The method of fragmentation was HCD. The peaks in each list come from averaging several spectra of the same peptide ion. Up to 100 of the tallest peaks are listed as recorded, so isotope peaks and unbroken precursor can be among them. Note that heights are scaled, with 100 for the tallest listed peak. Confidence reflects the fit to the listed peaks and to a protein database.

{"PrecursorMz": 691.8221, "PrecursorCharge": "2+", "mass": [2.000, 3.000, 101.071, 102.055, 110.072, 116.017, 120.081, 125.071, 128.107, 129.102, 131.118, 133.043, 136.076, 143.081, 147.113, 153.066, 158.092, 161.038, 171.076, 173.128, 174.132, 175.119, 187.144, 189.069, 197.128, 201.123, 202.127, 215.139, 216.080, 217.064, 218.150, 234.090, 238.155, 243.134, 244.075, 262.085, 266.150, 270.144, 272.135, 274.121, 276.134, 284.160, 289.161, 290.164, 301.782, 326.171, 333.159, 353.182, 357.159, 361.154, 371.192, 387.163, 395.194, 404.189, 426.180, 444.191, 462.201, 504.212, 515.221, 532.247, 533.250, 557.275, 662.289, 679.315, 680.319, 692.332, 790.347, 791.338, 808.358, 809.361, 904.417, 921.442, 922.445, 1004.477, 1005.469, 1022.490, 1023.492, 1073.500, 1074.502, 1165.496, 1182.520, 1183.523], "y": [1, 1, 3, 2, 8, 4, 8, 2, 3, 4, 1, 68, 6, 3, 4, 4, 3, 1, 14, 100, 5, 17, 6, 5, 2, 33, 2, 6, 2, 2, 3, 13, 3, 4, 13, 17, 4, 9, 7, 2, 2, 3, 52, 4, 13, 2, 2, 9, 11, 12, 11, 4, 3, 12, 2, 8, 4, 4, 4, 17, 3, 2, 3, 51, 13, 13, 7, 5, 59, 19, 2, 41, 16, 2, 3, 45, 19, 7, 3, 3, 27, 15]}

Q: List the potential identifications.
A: SLC[Carbamidomethyl]TLEFQDNR
Confidence in the match: 99%

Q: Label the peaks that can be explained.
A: 101.071 -> Q immonium | 102.055 -> E immonium | 120.081 -> F immonium | 133.043 -> C(cam) immonium | 158.092 -> y1-NH3 | 173.128 -> a2 | 174.132 -> a2+i | 175.119 -> y1 | 187.144 -> internal TL-CO | 197.128 -> internal TL-H2O | 201.123 -> b2 | 202.127 -> b2+i | 215.139 -> internal TL | 234.090 -> internal C[Carbamidomethyl]T-CO | 243.134 -> internal LE | 244.075 -> internal C[Carbamidomethyl]T-H2O | 262.085 -> internal C[Carbamidomethyl]T | 272.135 -> y2-NH3 | 274.121 -> internal LC[Carbamidomethyl] | 276.134 -> internal FQ | 289.161 -> y2 | 290.164 -> y2+i | 333.159 -> a3 | 361.154 -> b3 | 387.163 -> y3-NH3 | 404.189 -> y3 | 444.191 -> b4-H2O | 462.201 -> b4 | 504.212 -> internal C[Carbamidomethyl]TLE | 515.221 -> y4-NH3 | 532.247 -> y4 | 533.250 -> y4+i | 557.275 -> b5-H2O | 662.289 -> y5-NH3 | 679.315 -> y5 | 680.319 -> y5+i | 790.347 -> y6-H2O | 791.338 -> y6-NH3 | 808.358 -> y6 | 809.361 -> y6+i | 904.417 -> y7-NH3 | 921.442 -> y7 | 922.445 -> y7+i | 1004.477 -> y8-H2O | 1005.469 -> y8-NH3 | 1022.490 -> y8 | 1023.492 -> y8+i | 1165.496 -> y9-NH3 | 1182.520 -> y9 | 1183.523 -> y9+i

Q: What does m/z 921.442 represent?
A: The identity of the m/z 921.442 peak is y7: the last 7 residues (LEFQDNR), charge 1+.

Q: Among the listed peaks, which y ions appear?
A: y1, y2, y3, y4, y5, y6, y7, y8 and y9.